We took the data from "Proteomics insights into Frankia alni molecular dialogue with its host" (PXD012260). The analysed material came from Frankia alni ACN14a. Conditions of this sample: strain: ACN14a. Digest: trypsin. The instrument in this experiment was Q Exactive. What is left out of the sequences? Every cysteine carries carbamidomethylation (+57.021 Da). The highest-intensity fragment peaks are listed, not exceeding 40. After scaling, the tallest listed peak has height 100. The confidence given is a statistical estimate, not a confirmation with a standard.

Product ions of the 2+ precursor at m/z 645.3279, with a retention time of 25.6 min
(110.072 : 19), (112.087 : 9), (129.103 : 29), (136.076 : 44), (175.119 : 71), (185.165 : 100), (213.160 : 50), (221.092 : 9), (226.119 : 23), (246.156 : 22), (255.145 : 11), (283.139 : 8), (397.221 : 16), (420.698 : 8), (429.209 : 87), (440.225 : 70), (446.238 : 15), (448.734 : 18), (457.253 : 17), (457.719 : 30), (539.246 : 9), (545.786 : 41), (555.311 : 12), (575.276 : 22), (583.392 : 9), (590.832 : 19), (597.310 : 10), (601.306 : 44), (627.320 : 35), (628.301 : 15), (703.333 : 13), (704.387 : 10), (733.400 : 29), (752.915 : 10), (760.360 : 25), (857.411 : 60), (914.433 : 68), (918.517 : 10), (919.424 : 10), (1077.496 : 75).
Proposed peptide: VIYGPGQEAEAR
How sure: 99%
Other candidates: none close
Modifications: none
Elemental formula: C56H88N16O19
Mass error: +0.1 ppm
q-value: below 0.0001
Protein's organism: Frankia alni
Observed mass: 1288.641 Da
Order taken from the database: V1-I2, A9-E10
Marked peaks: 175.119 [y1], 246.156 [y2], 446.238 [y4], 575.276 [y5], 703.333 [y6], 760.360 [y7], 857.411 [y8], 429.209 [y8++], 914.433 [y9], 457.719 [y9++], 1077.496 [y10], 539.246 [y10++], 213.160 [b2], 420.698 [y8-NH3++], 185.165 [a2], 221.092 [YG internal], 283.139 [PGQ internal], 112.087 [imm R-NH3], 136.076 [imm Y]